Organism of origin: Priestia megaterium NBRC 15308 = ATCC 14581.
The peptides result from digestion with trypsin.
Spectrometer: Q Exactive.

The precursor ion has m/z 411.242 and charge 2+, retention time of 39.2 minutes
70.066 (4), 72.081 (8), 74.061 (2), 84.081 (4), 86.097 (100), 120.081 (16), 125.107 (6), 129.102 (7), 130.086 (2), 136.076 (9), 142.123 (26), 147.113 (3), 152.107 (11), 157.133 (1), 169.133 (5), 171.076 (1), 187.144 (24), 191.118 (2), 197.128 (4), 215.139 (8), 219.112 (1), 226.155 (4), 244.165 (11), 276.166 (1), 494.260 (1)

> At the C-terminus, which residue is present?
The residue is lysine (K).

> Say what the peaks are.
147.113: y1
244.165: y2
494.260: y4
215.139: b2
129.102: y1-H2O
130.086: y1-NH3
226.155: y2-H2O
197.128: b2-H2O
187.144: a2
70.066: P immonium
74.061: T immonium
84.081: K-NH3 immonium
86.097: L/I immonium
136.076: Y immonium

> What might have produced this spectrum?
LTLSYPK
How sure: 95%